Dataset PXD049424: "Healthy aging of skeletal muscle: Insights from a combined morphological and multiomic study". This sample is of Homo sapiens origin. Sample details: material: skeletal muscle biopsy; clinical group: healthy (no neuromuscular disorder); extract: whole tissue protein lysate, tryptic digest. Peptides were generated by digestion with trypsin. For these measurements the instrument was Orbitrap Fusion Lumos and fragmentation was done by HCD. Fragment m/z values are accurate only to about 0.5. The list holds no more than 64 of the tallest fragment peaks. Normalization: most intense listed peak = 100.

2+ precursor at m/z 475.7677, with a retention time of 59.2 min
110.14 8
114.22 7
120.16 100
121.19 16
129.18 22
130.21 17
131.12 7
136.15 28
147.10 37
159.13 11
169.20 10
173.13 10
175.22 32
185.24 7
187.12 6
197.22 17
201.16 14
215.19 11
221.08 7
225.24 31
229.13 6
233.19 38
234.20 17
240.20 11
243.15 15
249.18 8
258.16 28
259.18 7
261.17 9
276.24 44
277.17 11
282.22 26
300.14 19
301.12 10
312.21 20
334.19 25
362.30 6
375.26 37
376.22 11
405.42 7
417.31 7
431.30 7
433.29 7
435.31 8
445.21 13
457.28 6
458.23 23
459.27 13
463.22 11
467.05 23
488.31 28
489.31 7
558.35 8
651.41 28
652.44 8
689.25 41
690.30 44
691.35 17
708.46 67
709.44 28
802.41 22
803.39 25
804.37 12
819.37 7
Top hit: [Formyl]-LTGYIVEK
Estimated confidence: 0.40
Runners-up: [Formyl]-ITGYIVEK, 0.40
Identified fragments (best match):
ion	m/z
a1	114.22
y1-H2O	129.18
immonium Y	136.15
y1	147.10
a2	215.19
b2-H2O	225.24
b2	243.15
y2-H2O	258.16
y2	276.24
b3-H2O	282.22
b3	300.14
y3	375.26
y3+i	376.22
y7²⁺	405.42
b4-H2O	445.21
b4	463.22
precursor-H2O²⁺	467.05
y4	488.31
y4+i	489.31
b5-H2O	558.35
y5	651.41
y5+i	652.44
y6	708.46
y6+i	709.44